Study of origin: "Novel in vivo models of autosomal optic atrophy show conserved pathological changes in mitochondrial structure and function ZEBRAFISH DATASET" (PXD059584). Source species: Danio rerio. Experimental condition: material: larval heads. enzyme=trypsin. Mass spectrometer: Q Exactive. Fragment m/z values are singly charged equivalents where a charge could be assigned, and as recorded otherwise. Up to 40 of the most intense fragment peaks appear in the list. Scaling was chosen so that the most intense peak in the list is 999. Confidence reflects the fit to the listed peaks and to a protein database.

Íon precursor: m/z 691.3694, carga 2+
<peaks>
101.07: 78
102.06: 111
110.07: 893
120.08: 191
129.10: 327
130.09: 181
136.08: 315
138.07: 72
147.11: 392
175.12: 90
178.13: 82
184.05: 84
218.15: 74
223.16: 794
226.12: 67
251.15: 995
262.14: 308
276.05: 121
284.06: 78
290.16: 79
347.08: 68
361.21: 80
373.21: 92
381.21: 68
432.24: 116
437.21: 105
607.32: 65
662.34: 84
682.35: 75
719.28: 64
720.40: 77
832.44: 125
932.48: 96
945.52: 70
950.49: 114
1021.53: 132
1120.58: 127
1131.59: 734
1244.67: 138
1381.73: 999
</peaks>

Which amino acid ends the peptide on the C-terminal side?
K, that is, lysine.

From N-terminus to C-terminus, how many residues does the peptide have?
13 amino acid residues.

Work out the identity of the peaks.
  102.06 imm(E)
  110.07 imm(H)
  129.10 y1-H2O
  130.09 y1-NH3
  147.11 y1
  223.16 a2
  251.15 b2
  262.14 y2
  290.16 b3-H2O
  361.21 y3
  432.24 y4
  437.21 b4
  607.32 b6
  662.34 y6
  720.40 b7
  832.44 y8
  932.48 b9-H2O
  945.52 y9
  950.49 b9
  1021.53 b10
  1131.59 y11
  1244.67 y12
  1381.73 precursor

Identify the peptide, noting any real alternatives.
1. HLGELGLTEAVDK - 0.99

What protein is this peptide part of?
Serpin H1b isoform X1 (serpinh1b, A0AC58HA26), residues 307 to 319.

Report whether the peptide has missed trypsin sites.
No.

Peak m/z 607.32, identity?
Assignment for m/z 607.32: b6, i.e. the first 6 residues (HLGELG), charge 1+.